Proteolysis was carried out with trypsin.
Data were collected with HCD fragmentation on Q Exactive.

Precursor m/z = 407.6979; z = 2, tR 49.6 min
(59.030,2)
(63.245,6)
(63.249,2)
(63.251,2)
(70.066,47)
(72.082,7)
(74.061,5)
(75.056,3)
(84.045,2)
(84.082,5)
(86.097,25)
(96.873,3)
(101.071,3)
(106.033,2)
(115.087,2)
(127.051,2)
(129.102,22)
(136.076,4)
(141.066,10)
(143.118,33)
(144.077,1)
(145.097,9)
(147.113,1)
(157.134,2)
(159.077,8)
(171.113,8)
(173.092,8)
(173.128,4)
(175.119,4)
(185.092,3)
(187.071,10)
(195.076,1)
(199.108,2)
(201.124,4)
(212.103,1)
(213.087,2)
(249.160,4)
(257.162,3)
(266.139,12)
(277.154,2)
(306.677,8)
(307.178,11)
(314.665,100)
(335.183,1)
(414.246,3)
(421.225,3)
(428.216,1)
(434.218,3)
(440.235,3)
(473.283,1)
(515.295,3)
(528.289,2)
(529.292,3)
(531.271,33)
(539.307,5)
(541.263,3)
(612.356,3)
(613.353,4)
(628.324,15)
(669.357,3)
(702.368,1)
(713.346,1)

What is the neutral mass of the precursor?
That works out to 813.381 Da: (m/z − 1.00728) × 2.

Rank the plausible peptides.
ADPPVC[+57.0215]R
Assignment confidence: 0.85
Competing matches: something unlisted, 0.15

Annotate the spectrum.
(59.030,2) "none"
(63.245,6) "none"
(63.249,2) "none"
(63.251,2) "none"
(70.066,47) "Imm-P"
(72.082,7) "Imm-V"
(74.061,5) "none"
(75.056,3) "none"
(84.045,2) "none"
(84.082,5) "none"
(86.097,25) "none"
(96.873,3) "none"
(101.071,3) "none"
(106.033,2) "none"
(115.087,2) "none"
(127.051,2) "none"
(129.102,22) "none"
(136.076,4) "none"
(141.066,10) "none"
(143.118,33) "none"
(144.077,1) "none"
(145.097,9) "none"
(147.113,1) "none"
(157.134,2) "none"
(159.077,8) "a2"
(171.113,8) "none"
(173.092,8) "none"
(173.128,4) "none"
(175.119,4) "y1"
(185.092,3) "internal-DP-CO"
(187.071,10) "b2"
(195.076,1) "none"
(199.108,2) "none"
(201.124,4) "none"
(212.103,1) "none"
(213.087,2) "internal-DP"
(249.160,4) "none"
(257.162,3) "none"
(266.139,12) "y4++"
(277.154,2) "none"
(306.677,8) "none"
(307.178,11) "none"
(314.665,100) "y5++"
(335.183,1) "none"
(414.246,3) "none"
(421.225,3) "none"
(428.216,1) "none"
(434.218,3) "y3"
(440.235,3) "none"
(473.283,1) "none"
(515.295,3) "none"
(528.289,2) "none"
(529.292,3) "none"
(531.271,33) "y4"
(539.307,5) "none"
(541.263,3) "none"
(612.356,3) "none"
(613.353,4) "none"
(628.324,15) "y5"
(669.357,3) "none"
(702.368,1) "none"
(713.346,1) "none"

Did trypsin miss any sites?
Missed sites: 0.

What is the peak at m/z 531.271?
The peak at m/z 531.271 is y4: the last 4 residues (PVCR), charge 1+.

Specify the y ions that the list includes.
y1, y3, y4 and y5.

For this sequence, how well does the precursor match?
The calculated value is m/z 407.6974, and the resulting error is +1.1 ppm.